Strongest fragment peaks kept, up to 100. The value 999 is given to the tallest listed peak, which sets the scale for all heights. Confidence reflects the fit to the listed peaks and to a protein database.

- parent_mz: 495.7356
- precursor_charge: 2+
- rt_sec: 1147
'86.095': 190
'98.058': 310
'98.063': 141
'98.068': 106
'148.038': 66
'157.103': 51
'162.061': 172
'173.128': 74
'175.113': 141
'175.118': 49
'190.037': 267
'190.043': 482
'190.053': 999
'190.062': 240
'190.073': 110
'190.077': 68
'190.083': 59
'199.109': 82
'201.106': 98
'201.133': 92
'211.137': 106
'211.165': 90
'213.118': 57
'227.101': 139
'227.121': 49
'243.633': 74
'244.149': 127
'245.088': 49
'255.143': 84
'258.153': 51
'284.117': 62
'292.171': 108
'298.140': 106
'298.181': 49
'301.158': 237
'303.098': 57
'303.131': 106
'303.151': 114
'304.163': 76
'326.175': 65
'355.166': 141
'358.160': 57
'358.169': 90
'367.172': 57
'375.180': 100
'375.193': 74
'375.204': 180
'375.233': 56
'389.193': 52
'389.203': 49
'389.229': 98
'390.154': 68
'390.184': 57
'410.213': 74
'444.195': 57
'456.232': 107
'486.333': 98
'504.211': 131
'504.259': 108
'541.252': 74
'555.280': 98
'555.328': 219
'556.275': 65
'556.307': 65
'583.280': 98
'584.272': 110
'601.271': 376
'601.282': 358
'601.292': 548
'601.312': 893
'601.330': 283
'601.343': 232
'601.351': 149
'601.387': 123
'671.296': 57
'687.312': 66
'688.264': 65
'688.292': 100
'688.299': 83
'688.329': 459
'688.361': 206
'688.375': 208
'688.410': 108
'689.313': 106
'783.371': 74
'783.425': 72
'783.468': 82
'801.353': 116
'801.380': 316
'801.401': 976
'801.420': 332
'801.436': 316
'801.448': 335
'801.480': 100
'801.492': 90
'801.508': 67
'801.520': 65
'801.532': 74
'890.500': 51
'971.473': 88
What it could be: {"[Acetyl]-M[Oxidation]LSPEAER": "99%"}
PTMs: acetylation on the N-terminus and oxidation on M1; Formula: C40H67N11O16S; Monoisotopic mass: 989.4488 Da; Precursor error: +7.9 ppm; Bond coverage: 7 of 7; Precursor neutral mass: 989.457 Da
Peak annotations: 86.095 imm(L/I), 162.061 a1, 175.118 y1, 190.053 b1, 298.140 PEA internal, 298.181 LSP internal, 301.158 y5(2+), 303.131 b2, 304.163 y2, 326.175 b3-CH4SO, 358.169 y3-NH3, 375.204 y3, 390.184 b3, 504.259 y4, 583.280 y5-H2O, 584.272 y5-NH3, 601.292 y5, 671.296 y6-NH3, 687.312 b6, 688.329 y6, 783.425 y7-H2O, 801.401 y7

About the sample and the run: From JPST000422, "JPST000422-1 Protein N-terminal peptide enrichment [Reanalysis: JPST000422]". Protease used: trypsin. Instrument | Orbitrap Fusion Lumos.